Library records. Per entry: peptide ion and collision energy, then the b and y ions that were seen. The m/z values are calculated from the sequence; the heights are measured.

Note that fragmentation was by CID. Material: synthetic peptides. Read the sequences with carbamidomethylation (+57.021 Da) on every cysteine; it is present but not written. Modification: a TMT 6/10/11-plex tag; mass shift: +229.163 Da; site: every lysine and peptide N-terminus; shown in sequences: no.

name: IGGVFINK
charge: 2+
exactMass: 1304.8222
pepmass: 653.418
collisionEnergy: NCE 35
MZ: [343.254,375.739,376.276,400.276,457.297,490.319,556.366,603.403,703.434,750.471,816.518,849.540,906.561,930.561,963.582]
i: [82,2,77,32,44,93,100,65,48,74,44,10,23,26,88]
label: ["b1+","y4++","y1+","b2+","b3+","y2+","b4+","y3+","b5+","y4+","b6+","y5+","y6+","b7+","y7+"]

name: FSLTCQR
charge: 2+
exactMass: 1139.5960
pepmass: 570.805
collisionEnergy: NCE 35
MZ: [175.119,303.178,339.174,377.239,463.208,464.271,564.256,577.355,677.340,678.402,764.372,838.433,966.492]
i: [14,9,6,55,13,53,15,49,29,100,97,38,42]
label: ["y1+","y2+","y5++","b1+","y3+","b2+","y4+","b3+","y5+","b4+","y6+","b5+","b6+"]

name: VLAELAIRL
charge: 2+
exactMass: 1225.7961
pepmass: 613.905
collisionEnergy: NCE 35
MZ: [329.239,442.323,472.324,513.360,548.358,585.408,642.402,714.451,755.486,785.488,826.524,898.572,939.608]
i: [23,19,9,16,100,44,51,7,16,23,35,44,12]
label: ["b1+","b2+","y4+","b3+","b8++","y5+","b4+","y6+","b5+","y7+","b6+","y8+","b7+"]

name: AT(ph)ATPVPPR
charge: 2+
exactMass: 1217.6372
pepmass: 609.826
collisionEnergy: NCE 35
MZ: [175.119,272.172,301.207,333.700,369.224,468.293,482.221,553.258,565.346,654.306,666.393,737.430,751.359,850.427,918.444,947.480,1044.533]
i: [3,3,7,2,41,3,20,11,54,10,19,100,2,35,1,3,4]
label: ["y1+","y2+","b1+","y6++","y3+","y4+","b2+","b3+","y5+","b4+","y6+","y7+","b5+","b6+","y8+","b7+","b8+"]

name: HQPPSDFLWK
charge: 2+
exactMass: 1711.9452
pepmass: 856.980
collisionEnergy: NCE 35
MZ: [367.229,376.276,495.288,561.313,562.355,592.340,609.840,675.439,822.508,891.452,937.534,1024.567,1038.521,1121.619,1151.605,1218.672,1337.684,1346.731]
i: [19,7,54,1,11,1,7,4,33,16,2,4,2,8,5,100,3,3]
label: ["b1+","y1+","b2+","y7++","y2+","b3+","y8++","y3+","y4+","b6+","y5+","y6+","b7+","y7+","b8+","y8+","b9+","y9+"]

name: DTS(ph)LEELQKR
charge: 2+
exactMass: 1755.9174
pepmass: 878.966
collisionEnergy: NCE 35
MZ: [345.197,446.245,451.785,516.306,532.377,572.848,613.243,656.347,660.435,706.871,773.519,791.910,855.370,902.562,984.412,1031.605,1097.496,1144.689,1225.555,1311.687,1412.735,1582.813]
i: [77,20,6,10,28,23,2,4,41,42,97,21,68,100,51,53,19,77,16,10,65,11]
label: ["b1+","b2+","y5++","y6++","y2+","y7++","b3+","y8++","y3+","y9++","y4+","b9++","b5+","y5+","b6+","y6+","b7+","y7+","b8+","y8+","y9+","b9+"]

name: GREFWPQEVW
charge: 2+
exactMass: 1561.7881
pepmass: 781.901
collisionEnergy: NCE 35
MZ: [443.293,453.245,501.772,565.801,572.335,630.322,658.320,679.856,719.404,844.399,905.483,1130.594,1259.637,1358.705]
i: [2,2,2,16,3,100,10,42,4,3,19,3,5,2]
label: ["b2+","b5++","b6++","b7++","b3+","b8++","y5+","b9++","b4+","y6+","b5+","b7+","b8+","b9+"]

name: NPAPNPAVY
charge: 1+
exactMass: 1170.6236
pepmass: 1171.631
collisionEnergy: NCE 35
MZ: [344.213,441.266,449.239,512.303,609.356,660.335,723.399,731.372,820.451,828.425,891.489,990.557]
i: [5,5,4,31,1,13,32,1,2,33,29,100]
label: ["b1+","b2+","y4+","b3+","b4+","y6+","b5+","y7+","b6+","y8+","b7+","b8+"]

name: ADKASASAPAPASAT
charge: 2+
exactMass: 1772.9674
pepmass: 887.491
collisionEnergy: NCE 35
MZ: [301.207,416.234,446.225,517.262,545.319,580.837,614.314,629.364,664.882,685.352,713.409,748.927,772.384,773.492,792.443,827.962,843.421,844.529,930.453,931.561,1001.490,1002.598,1089.630,1160.668,1257.720,1328.757,1358.748,1473.775,1496.847]
i: [1,15,44,2,11,49,31,22,98,8,9,64,3,5,51,76,2,8,2,7,2,18,28,100,3,88,13,2,1]
label: ["b1+","b2+","y5+","y6+","b7++","b8++","y7+","b9++","b10++","y8+","b11++","b12++","y9+","b3+","b13++","b14++","y10+","b4+","y11+","b5+","y12+","b6+","b7+","b8+","b9+","b10+","y13+","y14+","b12+"]

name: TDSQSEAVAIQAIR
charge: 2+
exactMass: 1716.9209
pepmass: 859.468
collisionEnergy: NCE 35
MZ: [288.203,331.218,359.240,446.245,487.299,533.277,600.383,661.335,671.420,748.367,770.488,841.525,877.410,948.447,970.568,1047.516,1057.600,1118.553,1185.659,1231.637,1272.691,1359.695,1387.718,1430.732,1543.817]
i: [2,9,4,75,11,10,11,23,33,11,14,49,29,36,14,38,31,35,13,23,100,10,21,9,16]
label: ["y2+","b1+","y3+","b2+","y4+","b3+","y5+","b4+","y6+","b5+","y7+","y8+","b6+","b7+","y9+","b8+","y10+","b9+","y11+","b10+","y12+","b11+","y13+","b12+","b13+"]

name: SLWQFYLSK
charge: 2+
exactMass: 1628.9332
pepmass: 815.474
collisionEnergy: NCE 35
MZ: [317.202,376.276,430.286,443.765,463.308,576.392,600.834,616.366,657.376,739.455,744.424,886.524,891.493,1014.582,1054.556,1167.640,1200.661,1254.672,1313.745]
i: [25,46,50,1,47,44,1,50,7,100,83,81,53,74,54,49,73,26,32]
label: ["b1+","y1+","b2+","y5++","y2+","y3+","y7++","b3+","y8++","y4+","b4+","y5+","b5+","y6+","b6+","b7+","y7+","b8+","y8+"]

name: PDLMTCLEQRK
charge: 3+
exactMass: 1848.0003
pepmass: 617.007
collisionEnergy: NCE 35
MZ: [188.642,266.692,330.721,376.276,395.243,442.250,451.785,531.800,532.377,555.334,582.324,647.844,660.435,686.374,704.386,737.373,761.900,787.422,789.478,902.562,947.453,1060.537,1062.593,1163.640,1189.579]
i: [1,1,26,20,2,41,3,2,3,12,8,9,4,11,100,11,7,5,2,2,7,4,1,2,12]
label: ["y1++","y2++","y3++","y1+","y4++","b2+","y5++","y6++","y2+","b3+","y7++","y8++","y3+","b4+","y9++","b10++","y10++","b5+","y4+","y5+","b6+","b7+","y6+","y7+","b8+"]

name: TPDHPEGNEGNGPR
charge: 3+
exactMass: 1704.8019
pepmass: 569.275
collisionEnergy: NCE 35
MZ: [272.172,329.193,331.218,340.682,389.208,443.236,453.730,482.240,500.258,513.734,539.262,543.298,582.263,603.783,629.300,632.294,680.357,688.303,689.315,717.826,743.343,766.352,800.365,929.407,1026.460]
i: [2,4,7,16,2,2,9,4,14,100,3,42,5,9,6,1,81,3,3,2,5,2,36,13,12]
label: ["y2+","y3+","b1+","b4++","b5++","y4+","b6++","b7++","y5+","y10++","b8++","b3+","y11++","b9++","y6+","b10++","b4+","y13++","b11++","b12++","y7+","b13++","y8+","y9+","y10+"]